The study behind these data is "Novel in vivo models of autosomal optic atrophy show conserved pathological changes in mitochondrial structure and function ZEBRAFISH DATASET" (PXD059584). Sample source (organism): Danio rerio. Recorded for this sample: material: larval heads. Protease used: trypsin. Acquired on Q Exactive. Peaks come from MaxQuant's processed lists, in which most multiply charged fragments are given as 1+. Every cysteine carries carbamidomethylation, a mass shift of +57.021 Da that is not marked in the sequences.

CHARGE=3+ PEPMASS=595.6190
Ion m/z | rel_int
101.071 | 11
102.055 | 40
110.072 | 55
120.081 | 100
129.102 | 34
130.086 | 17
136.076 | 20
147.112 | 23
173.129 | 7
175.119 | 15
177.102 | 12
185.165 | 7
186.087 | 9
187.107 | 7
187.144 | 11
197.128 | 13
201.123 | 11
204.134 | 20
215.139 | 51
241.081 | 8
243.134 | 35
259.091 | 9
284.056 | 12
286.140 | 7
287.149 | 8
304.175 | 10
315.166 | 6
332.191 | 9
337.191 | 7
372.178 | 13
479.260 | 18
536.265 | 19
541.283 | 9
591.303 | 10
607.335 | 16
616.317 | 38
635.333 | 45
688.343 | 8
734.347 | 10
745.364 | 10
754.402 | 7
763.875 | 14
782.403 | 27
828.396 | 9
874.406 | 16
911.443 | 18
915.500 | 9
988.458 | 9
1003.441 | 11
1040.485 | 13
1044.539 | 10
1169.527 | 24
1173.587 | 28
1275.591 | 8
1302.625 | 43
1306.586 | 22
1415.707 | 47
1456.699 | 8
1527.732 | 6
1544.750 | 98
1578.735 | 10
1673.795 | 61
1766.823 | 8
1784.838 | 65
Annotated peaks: imm. Q = 101.071; imm. E = 102.055; imm. H = 110.072; imm. F = 120.081; y1-H2O = 129.102; y1-NH3 = 130.086; y1 = 147.112; y2-NH3 = 187.107; y2 = 204.134; b2-NH3 = 287.149; b2 = 304.175; y3-NH3 = 315.166; y3 = 332.191; y4 = 479.260; b4 = 536.265; a5 = 607.335; y5 = 616.317; b5 = 635.333; y6 = 745.364; a6 = 754.402; b6 = 782.403; y7 = 874.406; b7 = 911.443; y8 = 1003.441; b8 = 1040.485; b9 = 1169.527; b10 = 1306.586; prec = 1784.838
Top candidate: FRMTVFEEEHFQGK (prob. 99%)
Elemental formula: C81H117N21O23S; Calculated monoisotopic mass: 1783.8352 Da; Matched intensity: 51%; Bonds covered: 11 of 13; Source protein: Beta-crystallin A2 (cryba2b, Q45FX9); Protein's organism: Danio rerio; Precursor neutral mass: 1783.835 Da; Order not shown by the fragments: F1-R2, M3-T4